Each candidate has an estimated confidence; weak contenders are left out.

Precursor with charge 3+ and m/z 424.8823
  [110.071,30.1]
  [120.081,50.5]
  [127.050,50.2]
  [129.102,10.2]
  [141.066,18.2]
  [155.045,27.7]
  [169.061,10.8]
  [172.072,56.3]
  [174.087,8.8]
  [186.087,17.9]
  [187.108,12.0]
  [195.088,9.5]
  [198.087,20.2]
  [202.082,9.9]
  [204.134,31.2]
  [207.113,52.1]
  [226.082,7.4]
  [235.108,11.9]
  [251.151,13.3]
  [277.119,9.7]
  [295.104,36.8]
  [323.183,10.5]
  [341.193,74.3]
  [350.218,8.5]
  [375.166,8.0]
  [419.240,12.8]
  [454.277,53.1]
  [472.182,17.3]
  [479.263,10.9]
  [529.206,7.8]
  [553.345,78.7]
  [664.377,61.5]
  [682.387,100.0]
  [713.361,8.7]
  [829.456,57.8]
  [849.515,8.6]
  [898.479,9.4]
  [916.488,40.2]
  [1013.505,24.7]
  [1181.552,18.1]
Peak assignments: 682.387 -> y6+, 553.345 -> y5+, 341.193 -> y3+, 664.377 -> y6-H2O+, 829.456 -> y7+, 172.072 -> b2+, 454.277 -> y4+, 207.113 -> internal SF-CO, 120.081 -> Imm-F, 916.488 -> y8+, 204.134 -> y2+, 110.071 -> Imm-H, 155.045 -> b2-NH3+, 1013.505 -> y9-NH3+, 186.087 -> internal NA, 251.151 -> internal LH, 187.108 -> y2-NH3+, 235.108 -> internal SF, 479.263 -> internal EVLH, 323.183 -> y3-H2O+, 129.102 -> y1-H2O+, 202.082 -> internal NS, 277.119 -> internal FE, 195.088 -> internal HG, 898.479 -> y8-H2O+, 174.087 -> internal NS-CO, 350.218 -> internal VLH, 226.082 -> b3-NH3+
Proposed peptide: GNANSFEVLHGK (99%)
Mods: none; Precursor error: -0.6 ppm; Explained intensity: 80%; Order taken from the database: G1-N2, A3-N4, G11-K12

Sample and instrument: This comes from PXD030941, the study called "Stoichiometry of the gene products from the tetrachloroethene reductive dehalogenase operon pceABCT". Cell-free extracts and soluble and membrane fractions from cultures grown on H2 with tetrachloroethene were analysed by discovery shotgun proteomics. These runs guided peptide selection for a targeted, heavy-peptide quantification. The peptides come from proteins digested with trypsin. These spectra were measured on Orbitrap Exploris 480.